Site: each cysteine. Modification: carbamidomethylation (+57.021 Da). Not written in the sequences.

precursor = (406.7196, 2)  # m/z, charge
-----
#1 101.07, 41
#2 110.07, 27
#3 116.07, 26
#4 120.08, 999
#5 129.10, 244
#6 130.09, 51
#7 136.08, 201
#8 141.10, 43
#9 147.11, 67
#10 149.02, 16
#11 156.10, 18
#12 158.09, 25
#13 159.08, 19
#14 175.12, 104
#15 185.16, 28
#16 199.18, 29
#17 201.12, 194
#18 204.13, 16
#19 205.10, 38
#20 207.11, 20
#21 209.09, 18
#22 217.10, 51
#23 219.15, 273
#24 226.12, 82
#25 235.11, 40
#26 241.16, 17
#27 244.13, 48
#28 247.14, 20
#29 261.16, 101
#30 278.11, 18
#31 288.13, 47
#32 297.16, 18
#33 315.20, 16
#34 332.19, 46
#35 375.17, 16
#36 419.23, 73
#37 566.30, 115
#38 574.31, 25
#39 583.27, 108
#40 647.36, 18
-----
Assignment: FVFSANK
Confidence: firm
Alternative assignments: -
Mods: none
Error: +2.2 ppm
Intensity explained: 65%
Bonds covered: 5 of 6
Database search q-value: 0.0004
From protein: UDP-N-acetylglucosamine 1-carboxyvinyltransferase (murA, A0A0B7GSU2)
Location: 144-150
Observed mass: 811.425 Da
Assignments: {"120.08": "Imm-F", "219.15": "a_2", "129.10": "y_1-H2O", "566.30": "y_5", "261.16": "y_2", "419.23": "y_4", "147.11": "y_1", "130.09": "y_1-NH3", "217.10": "internal FS-H2O", "244.13": "y_2-NH3", "332.19": "y_3", "235.11": "internal FS", "207.11": "internal FS-CO", "247.14": "b_2", "159.08": "internal SA"}

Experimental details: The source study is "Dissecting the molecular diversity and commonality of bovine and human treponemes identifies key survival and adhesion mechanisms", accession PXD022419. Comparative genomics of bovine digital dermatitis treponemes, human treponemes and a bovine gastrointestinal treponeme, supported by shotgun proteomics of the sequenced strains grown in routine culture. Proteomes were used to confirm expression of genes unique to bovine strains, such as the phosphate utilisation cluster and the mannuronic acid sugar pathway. Recorded for this sample: material: cell pellet. Cleaved with trypsin. The peptides were measured on Q Exactive.